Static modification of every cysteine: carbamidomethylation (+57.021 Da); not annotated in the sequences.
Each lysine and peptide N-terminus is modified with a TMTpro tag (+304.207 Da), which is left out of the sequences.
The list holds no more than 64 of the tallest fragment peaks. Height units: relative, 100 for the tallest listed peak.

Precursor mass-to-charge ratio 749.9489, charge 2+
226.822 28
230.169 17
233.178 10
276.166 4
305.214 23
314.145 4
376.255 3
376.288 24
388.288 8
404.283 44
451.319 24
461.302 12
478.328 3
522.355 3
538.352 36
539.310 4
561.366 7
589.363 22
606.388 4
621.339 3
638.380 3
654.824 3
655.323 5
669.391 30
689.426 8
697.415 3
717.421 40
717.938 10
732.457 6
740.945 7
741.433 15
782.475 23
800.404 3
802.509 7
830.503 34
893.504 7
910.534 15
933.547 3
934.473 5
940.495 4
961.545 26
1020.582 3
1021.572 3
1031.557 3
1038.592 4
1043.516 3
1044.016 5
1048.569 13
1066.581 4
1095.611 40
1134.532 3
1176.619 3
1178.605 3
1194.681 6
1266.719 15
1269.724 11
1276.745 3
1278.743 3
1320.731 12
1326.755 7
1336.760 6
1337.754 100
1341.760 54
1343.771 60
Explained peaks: 451.319 -> y1 +K, 538.352 -> y2 +S, 669.391 -> y3 +M, 782.475 -> y4 +L, 910.534 -> y5 +Q, 1038.592 -> y6 +Q, 1095.611 -> y7 +G, 404.283 -> b1 +V, 461.302 -> b2 +G, 589.363 -> b3 +Q, 717.421 -> b4 +Q, 830.503 -> b5 +L, 961.545 -> b6 +M, 1048.569 -> b7 +S, 893.504 -> y5-NH3, 1020.582 -> y6-H2O, 1021.572 -> y6-NH3, 539.310 -> y7-H2O++, 1031.557 -> b7-NH3, 376.288 -> a1, 561.366 -> a3, 689.426 -> a4, 802.509 -> a5, 933.547 -> a6, 740.945 -> prec-H2O++, 741.433 -> prec-NH3++, 314.145 -> internal-GQQ, 305.214 -> whole tag
Best match: VGQQLMSK 99%
PTMs: only the fixed ones | Calculated monoisotopic mass: 1497.8834 Da | Backbone bonds with an ion: 7 of 7 | Measured neutral mass: 1497.883 Da | Residues whose order the peaks leave open: none

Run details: Digested with trypsin. MS/MS acquired on Orbitrap Fusion Lumos.